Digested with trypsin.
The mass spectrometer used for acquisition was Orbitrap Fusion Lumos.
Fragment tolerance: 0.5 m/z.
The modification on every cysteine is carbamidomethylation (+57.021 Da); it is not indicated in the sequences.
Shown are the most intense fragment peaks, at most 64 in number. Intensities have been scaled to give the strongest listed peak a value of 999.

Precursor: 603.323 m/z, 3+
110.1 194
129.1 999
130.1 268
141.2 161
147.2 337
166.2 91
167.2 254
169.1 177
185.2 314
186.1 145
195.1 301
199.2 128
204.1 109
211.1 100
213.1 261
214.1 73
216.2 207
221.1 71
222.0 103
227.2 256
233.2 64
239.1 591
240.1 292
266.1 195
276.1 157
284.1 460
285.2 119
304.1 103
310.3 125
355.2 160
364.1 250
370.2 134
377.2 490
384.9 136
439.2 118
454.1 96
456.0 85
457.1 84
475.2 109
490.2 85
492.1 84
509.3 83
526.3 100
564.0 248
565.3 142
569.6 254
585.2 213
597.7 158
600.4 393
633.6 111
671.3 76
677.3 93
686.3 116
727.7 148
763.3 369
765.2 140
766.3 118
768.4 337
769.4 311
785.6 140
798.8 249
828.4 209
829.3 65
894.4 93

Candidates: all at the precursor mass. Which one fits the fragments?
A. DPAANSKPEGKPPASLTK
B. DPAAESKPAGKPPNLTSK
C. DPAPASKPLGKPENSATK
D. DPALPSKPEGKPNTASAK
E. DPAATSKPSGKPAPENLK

The answer is E. Matched b and y ions stand at 8 for A, 8 for B, 6 for C, 7 for D and 17 for E.

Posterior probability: 99%
Ions assigned: 129.1 is y1-H2O, 147.2 is y1, 185.2 is a2, 195.1 is b2-H2O, 213.1 is b2, 266.1 is b3-H2O, 284.1 is b3, 355.2 is b4, 384.9 is b8++ or y7++, 569.6 is y11++ or b12++, 600.4 is y5, 633.6 is y12++, 727.7 is y14++, 763.3 is y15++, 768.4 is y7 or b8, 798.8 is y16++